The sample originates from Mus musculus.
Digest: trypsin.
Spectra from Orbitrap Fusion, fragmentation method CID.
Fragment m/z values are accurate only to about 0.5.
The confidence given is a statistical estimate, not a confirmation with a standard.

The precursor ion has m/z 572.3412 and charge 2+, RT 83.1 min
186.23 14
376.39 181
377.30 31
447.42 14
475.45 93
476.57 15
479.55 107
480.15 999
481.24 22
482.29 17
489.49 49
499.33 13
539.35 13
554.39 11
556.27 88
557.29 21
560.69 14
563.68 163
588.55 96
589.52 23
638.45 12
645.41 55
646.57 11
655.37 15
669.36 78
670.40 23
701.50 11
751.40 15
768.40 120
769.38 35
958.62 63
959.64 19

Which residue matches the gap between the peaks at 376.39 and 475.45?
The two peaks differ by 99.06; this matches valine (V), residue mass 99.07.

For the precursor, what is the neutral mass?
A neutral mass of 1142.668 Da follows from (m/z − 1.00728) × 2.

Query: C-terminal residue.
Lysine (K).

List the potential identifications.
GQPC[Carbamidomethyl]ILVK[TMT6plex]
Conf.: 99%

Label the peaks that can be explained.
376.39 [y1], 377.30 [y1 13C], 475.45 [y2], 476.57 [y2 13C], 480.15 [y6(2+)], 556.27 [b5], 557.29 [b5 13C], 563.68 [precursor-H2O(2+)], 588.55 [y3], 589.52 [y3 13C], 669.36 [b6], 670.40 [b6 13C], 768.40 [b7], 769.38 [b7 13C], 958.62 [y6], 959.64 [y6 13C]

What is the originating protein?
Sodium/potassium-transporting ATPase subunit beta-3 (Atp1b3, P97370), residues 167 to 174.

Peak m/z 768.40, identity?
The ion at m/z 768.40 is b7, corresponding to the first 7 residues (GQPCILV), charge 1+.

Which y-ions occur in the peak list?
y1, y2, y3 and y6.